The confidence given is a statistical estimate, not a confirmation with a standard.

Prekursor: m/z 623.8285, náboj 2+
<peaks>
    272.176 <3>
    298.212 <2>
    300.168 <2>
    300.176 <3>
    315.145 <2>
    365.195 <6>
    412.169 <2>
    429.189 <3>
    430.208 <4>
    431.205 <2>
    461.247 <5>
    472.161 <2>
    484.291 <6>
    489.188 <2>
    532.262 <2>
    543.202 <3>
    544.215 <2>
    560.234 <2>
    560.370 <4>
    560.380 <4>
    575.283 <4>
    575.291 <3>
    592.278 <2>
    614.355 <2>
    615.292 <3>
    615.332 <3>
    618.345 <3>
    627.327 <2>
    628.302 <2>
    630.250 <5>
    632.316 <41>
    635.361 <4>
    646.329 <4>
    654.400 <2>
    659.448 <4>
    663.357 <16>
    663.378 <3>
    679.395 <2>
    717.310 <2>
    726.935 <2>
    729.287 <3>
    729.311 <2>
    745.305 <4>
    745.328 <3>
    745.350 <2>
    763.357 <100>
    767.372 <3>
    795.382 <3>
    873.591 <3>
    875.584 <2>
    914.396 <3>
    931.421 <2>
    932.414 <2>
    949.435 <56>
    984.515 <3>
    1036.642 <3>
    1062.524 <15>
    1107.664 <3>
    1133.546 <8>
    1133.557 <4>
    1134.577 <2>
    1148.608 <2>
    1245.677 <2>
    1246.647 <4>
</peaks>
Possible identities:
- LALWMGNWAGK (prob. 99%)
Modified residues: none; Calculated mass: 1245.6328 Da; Precursor mass error: +7.7 ppm; Intensity explained: 63%; Backbone bonds with an ion: 7 of 10; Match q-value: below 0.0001
Fragment ions:
<peaks>
    272.176 <3> <internal LW-28>
    298.212 <2> <b3>
    300.168 <2> <internal LW>
    300.176 <3> <?>
    315.145 <2> <internal WAG>
    365.195 <6> <?>
    412.169 <2> <?>
    429.189 <3> <internal GNWA>
    430.208 <4> <?>
    431.205 <2> <?>
    461.247 <5> <y4>
    472.161 <2> <?>
    484.291 <6> <b4>
    489.188 <2> <internal WMGN>
    532.262 <2> <?>
    543.202 <3> <?>
    544.215 <2> <?>
    560.234 <2> <?>
    560.370 <4> <?>
    560.380 <4> <?>
    575.283 <4> <?>
    575.291 <3> <y5>
    592.278 <2> <?>
    614.355 <2> <?>
    615.292 <3> <y6-17>
    615.332 <3> <b5>
    618.345 <3> <?>
    627.327 <2> <?>
    628.302 <2> <?>
    630.250 <5> <?>
    632.316 <41> <y6>
    635.361 <4> <?>
    646.329 <4> <?>
    654.400 <2> <?>
    659.448 <4> <?>
    663.357 <16> <?>
    663.378 <3> <?>
    679.395 <2> <?>
    717.310 <2> <?>
    726.935 <2> <?>
    729.287 <3> <?>
    729.311 <2> <?>
    745.305 <4> <?>
    745.328 <3> <?>
    745.350 <2> <?>
    763.357 <100> <y7>
    767.372 <3> <?>
    795.382 <3> <?>
    873.591 <3> <?>
    875.584 <2> <?>
    914.396 <3> <?>
    931.421 <2> <?>
    932.414 <2> <y8-17>
    949.435 <56> <y8>
    984.515 <3> <?>
    1036.642 <3> <?>
    1062.524 <15> <y9>
    1107.664 <3> <?>
    1133.546 <8> <?>
    1133.557 <4> <y10>
    1134.577 <2> <?>
    1148.608 <2> <?>
    1245.677 <2> <?>
    1246.647 <4> <prec>
</peaks>
Probably co-isolated: VQHIANPPADGSSIAYTLVKVVSK/4 at m/z 624.35, with 365.195 -> b3; 560.380 -> y5; 659.448 -> y6; 663.357 -> b6; 1036.642 -> y9

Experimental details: The specimen is from Chryseobacterium nematophagum. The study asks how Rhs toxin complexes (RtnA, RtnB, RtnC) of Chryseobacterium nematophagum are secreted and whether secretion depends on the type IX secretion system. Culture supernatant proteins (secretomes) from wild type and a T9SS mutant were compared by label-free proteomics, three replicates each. The sample: material: culture supernatant (secreted proteins); genotype: wild type; time: overnight culture; extract: TCA precipitation. The protease here was trypsin. The mass spectrometer was timsTOF HT.